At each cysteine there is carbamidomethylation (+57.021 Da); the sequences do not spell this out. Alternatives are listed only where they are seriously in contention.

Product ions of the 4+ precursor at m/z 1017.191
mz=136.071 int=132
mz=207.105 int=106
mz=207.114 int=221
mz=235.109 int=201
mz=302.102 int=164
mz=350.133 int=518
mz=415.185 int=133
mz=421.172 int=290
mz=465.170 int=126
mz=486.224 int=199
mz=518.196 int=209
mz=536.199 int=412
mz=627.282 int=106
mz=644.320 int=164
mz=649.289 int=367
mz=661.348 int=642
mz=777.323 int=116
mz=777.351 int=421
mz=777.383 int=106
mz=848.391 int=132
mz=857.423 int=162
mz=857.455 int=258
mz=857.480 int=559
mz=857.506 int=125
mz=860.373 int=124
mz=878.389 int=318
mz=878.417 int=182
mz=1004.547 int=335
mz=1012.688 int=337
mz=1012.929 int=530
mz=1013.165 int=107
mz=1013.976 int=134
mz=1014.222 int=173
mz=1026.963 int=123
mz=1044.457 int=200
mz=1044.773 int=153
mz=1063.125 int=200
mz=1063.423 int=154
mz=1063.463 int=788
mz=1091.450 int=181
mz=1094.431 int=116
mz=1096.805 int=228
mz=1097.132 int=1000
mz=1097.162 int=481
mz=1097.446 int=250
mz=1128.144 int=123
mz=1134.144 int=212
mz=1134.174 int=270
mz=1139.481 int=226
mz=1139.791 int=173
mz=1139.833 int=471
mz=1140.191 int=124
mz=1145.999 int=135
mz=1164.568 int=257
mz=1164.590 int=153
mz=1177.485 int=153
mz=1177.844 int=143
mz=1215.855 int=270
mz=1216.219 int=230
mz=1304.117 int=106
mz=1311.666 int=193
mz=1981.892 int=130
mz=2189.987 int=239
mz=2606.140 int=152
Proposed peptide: AYDADLQTGSNYCSQTTHANGDCSHFCFPVPNFQR (prob. 90%)
PTMs: only the fixed ones; Formula: C172H245N51O59S3; Explained intensity: 62%; Backbone bonds with an ion: 17 of 34; Observed mass: 4064.735 Da
What each peak is:
207.114: a2
235.109: b2
302.102: int(DAD)
350.133: b3
415.185: int(DADL)
421.172: b4
518.196: b5-H2O
536.199: b5
644.320: y5-NH3
649.289: b6
661.348: y5
777.351: b7
848.391: y13²⁺
857.455: y7
860.373: b8-H2O
878.389: b8
1004.547: y8
1012.688: p-H2O⁴⁺
1012.929: p-NH3⁴⁺
1026.963: y17²⁺
1044.457: y26³⁺
1063.463: y27³⁺
1091.450: b20-NH3²⁺
1097.132: y28³⁺
1139.833: y29³⁺
1145.999: y19²⁺
1164.568: y9
1177.485: y30³⁺
1215.855: y31³⁺
1981.892: y16
2189.987: y18

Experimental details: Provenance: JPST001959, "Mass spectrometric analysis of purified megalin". Sample origin: Rattus rattus. Experimental condition: extract: purified megalin with co-purified proteins. Digestion of the proteins employed trypsin. MS instrument: TripleTOF 5600.